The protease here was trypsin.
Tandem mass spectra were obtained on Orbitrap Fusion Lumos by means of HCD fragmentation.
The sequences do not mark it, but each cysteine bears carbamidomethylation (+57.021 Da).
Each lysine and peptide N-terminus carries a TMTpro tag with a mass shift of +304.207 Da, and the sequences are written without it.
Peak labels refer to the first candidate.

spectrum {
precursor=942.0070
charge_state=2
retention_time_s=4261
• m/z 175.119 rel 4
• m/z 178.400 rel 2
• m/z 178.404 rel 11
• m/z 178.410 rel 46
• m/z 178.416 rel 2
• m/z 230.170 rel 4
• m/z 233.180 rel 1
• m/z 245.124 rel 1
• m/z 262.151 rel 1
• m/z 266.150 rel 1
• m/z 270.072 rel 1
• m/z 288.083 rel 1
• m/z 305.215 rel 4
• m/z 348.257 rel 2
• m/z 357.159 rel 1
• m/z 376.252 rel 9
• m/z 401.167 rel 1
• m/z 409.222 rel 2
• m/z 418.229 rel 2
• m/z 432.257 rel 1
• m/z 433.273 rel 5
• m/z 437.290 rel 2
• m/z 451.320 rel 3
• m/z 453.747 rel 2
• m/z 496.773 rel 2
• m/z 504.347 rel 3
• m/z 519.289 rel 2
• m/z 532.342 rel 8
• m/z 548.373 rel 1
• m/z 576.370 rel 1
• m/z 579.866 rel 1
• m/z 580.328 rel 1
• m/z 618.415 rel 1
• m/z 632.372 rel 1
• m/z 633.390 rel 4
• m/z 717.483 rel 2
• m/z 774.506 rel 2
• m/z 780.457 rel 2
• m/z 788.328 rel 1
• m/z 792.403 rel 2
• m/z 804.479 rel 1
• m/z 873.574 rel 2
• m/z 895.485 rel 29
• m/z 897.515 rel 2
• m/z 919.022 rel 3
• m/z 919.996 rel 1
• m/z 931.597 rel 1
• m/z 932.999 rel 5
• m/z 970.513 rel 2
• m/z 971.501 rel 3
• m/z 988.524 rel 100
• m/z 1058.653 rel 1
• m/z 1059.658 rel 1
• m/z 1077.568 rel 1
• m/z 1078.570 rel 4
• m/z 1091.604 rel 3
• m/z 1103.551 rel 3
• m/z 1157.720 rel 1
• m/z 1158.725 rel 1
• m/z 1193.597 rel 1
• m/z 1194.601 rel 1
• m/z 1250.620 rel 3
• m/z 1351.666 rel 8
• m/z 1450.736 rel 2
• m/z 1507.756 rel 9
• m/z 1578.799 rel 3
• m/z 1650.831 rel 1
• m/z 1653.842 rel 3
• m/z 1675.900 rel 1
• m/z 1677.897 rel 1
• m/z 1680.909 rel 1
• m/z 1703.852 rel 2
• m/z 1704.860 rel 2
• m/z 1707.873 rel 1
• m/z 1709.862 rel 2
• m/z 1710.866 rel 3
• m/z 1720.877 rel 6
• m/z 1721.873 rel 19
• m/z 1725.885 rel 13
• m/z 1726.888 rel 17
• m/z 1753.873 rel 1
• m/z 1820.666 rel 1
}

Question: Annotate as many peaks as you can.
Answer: y1 +R (175.119) | y2 +S (262.151) | y4 +GI (432.257) | y5 +S (519.289) | y6 +L (632.372) | y7 +C (792.403) | y9 +PV (988.524) | y10 +D (1103.551) | y11 +F (1250.620) | y12 +T (1351.666) | y13 +V (1450.736) | y14 +G (1507.756) | b1 +A (376.252) | b2 +G (433.273) | b3 +V (532.342) | b4 +T (633.390) | b5 +F (780.457) | b6 +D (895.485) | b8 +PV (1091.604) | y2-NH3 (245.124) | y9-H2O (970.513) | y9-NH3 (971.501) | a1 (348.257) | a3 (504.347) | p-H2O(2+) (932.999) | int PVC (357.159) | tag ion (305.215)

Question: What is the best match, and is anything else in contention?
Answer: AGVTFDPVCLSGISR
Confidence in the match: almost certain, 99%

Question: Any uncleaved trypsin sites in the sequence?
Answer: It has none.

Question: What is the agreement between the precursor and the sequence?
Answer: Compared with the calculated m/z (942.0044), the error amounts to +2.7 ppm.

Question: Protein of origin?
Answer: Protein-glucosylgalactosylhydroxylysine glucosidase (PGGHG, Q32M88), residues 607 to 621.

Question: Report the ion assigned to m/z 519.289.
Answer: That's y5 at m/z 519.289, in other words the last 5 residues (SGISR), charge 1+.